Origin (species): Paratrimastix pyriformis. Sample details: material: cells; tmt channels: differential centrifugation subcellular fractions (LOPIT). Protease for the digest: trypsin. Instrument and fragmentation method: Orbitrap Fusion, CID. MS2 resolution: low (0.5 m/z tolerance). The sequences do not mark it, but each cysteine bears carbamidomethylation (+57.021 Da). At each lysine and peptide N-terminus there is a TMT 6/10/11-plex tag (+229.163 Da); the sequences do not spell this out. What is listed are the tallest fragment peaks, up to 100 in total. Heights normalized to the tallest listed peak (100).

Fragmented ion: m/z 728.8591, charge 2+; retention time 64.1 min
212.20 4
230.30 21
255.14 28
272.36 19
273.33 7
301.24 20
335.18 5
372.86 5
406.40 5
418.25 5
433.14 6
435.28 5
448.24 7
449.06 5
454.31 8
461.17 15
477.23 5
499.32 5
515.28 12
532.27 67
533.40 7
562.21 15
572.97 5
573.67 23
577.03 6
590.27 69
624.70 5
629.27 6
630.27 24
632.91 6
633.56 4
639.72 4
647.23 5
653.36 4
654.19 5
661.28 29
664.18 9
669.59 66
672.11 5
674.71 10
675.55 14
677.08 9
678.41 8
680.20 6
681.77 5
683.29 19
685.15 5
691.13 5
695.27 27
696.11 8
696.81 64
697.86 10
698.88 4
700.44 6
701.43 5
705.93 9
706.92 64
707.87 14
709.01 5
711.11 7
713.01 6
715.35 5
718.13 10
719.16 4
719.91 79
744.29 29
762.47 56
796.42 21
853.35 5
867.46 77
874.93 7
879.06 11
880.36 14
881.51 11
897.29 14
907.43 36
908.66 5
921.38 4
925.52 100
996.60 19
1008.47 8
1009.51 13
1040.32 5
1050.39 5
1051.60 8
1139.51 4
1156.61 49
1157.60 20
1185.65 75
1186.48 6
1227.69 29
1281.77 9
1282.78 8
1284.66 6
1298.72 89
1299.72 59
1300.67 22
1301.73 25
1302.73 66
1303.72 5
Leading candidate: ACEATYPYPR
ID confidence: firm
Chemical formula: C62[13C]4H98N15[15N]O19S
Calculated monoisotopic mass: 1455.7019 Da
Error: +1.2 ppm
Matched intensity: 49%
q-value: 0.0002
Protein: Uncharacterized protein (PAPYR_10876, A0ABQ8UC81)
Taxon: Paratrimastix pyriformis
Fragment ions: y2-NH3 at 255.14; y2 at 272.36; b1 at 301.24; y3-NH3 at 418.25; a2 at 433.14; y3 at 435.28; b2 at 461.17; y4-NH3 at 515.28; y4 at 532.27; y4 iso1 at 533.40; a3 at 562.21; b3 at 590.27; b4 at 661.28; y5-NH3 at 678.41; y5 at 695.27; y5 iso1 at 696.11; p-H2O++ at 719.91; b5-H2O at 744.29; b5 at 762.47; y6 at 796.42; y7 at 867.46; b6-H2O at 907.43; b6 at 925.52; y8 at 996.60; y9-NH3 at 1139.51; y9 at 1156.61; y9 iso1 at 1157.60; b8 at 1185.65; b8 iso1 at 1186.48